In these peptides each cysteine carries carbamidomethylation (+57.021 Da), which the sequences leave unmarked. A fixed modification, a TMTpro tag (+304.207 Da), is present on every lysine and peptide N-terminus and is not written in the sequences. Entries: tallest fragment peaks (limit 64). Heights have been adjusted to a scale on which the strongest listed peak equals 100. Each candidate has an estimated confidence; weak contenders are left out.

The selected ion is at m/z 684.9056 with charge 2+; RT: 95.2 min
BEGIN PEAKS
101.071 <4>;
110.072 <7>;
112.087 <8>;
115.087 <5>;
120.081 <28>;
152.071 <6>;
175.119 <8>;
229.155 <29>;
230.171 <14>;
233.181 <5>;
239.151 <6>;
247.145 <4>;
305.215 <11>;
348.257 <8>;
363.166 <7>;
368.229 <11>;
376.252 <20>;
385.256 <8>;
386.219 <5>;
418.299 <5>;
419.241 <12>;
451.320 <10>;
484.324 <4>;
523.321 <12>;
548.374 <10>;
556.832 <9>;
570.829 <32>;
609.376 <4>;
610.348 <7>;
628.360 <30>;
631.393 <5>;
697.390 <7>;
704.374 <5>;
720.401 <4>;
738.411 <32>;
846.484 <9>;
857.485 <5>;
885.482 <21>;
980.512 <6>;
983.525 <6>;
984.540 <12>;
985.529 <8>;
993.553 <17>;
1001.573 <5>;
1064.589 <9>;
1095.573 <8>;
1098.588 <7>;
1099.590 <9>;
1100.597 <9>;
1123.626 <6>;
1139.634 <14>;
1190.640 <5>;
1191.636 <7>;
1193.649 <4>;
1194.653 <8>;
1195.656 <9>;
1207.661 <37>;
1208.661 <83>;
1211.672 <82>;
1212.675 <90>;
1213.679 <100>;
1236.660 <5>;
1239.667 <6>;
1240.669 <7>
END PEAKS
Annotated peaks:
- y_2, 229.155
- y_3, 385.256
- y_4, 484.324
- y_5, 631.393
- y_7, 846.484
- y_8, 993.553
- b_1, 376.252
- b_2, 523.321
- b_3, 610.348
- b_4, 738.411
- b_5, 885.482
- b_6, 984.540
- b_7++, 570.829
- y_3-NH3, 368.229
- b_4-H2O, 720.401
- b_7-NH3, 1123.626
- a_1, 348.257
- a_5, 857.485
- int FSQ, 363.166
- Q immonium, 101.071
- R-NH3 immonium, 112.087
- F immonium, 120.081
- intact tag, 305.215
Top hit: AFSQFVRPL
Confidence: 0.99
Calculated monoisotopic mass: 1367.7886 Da
Intensity explained: 31%
From protein: Chromodomain-helicase-DNA-binding protein 4 (CHD4, Q14839)
Protein positions: 180-188
Protein's organism: Homo sapiens
Precursor neutral mass: 1367.797 Da
Specificity: one end was not made by the enzyme
Stretches of unproven order: P8-L9

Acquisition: Conditions of this sample: organism: Homo sapiens; influenza A virus; strain: A549; material: cells; fraction: F13. Enzyme: trypsin. Fragmentation was carried out by HCD.